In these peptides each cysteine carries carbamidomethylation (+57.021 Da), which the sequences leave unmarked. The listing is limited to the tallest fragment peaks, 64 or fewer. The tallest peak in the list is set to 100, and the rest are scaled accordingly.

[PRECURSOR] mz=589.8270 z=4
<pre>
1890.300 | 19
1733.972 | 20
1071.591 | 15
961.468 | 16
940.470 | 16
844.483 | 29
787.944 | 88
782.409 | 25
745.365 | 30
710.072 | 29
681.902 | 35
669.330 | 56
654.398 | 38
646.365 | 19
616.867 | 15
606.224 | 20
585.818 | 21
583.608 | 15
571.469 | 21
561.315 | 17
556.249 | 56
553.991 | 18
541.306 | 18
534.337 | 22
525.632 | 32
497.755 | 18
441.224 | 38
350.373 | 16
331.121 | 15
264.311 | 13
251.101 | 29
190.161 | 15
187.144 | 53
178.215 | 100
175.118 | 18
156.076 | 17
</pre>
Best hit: RLEAALVK[GG]RPNPDILDHER, fairly confident
Modifications: a diglycine remnant of ubiquitin on K8
Monoisotopic mass: 2355.2771 Da
Precursor error: +0.8 ppm
Share of listed intensity explained: 44%
Bonds covered: 8 of 18
Observed mass: 2355.279 Da
Ions assigned: 175.118 y1 | 441.224 y3 | 497.755 y8^2+ | 525.632 b13^3+ | 541.306 b5 | 556.249 y4 | 654.398 b6 | 669.330 y5 | 681.902 b11^2+ | 782.409 y6 | 787.944 b13^2+ | 844.483 b14^2+

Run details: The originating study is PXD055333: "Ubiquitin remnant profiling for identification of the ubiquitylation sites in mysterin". The sample material stems from Homo sapiens. Conditions of this sample: strain: HEK293T; material: cells; genotype: mysterin ATPase mutant (K2426A/K2775A) overexpression; extract: K-ε-GG ubiquitin remnant peptide enrichment. Digestion: trypsin. Precursors were fragmented using HCD; instrument: Orbitrap Fusion Lumos.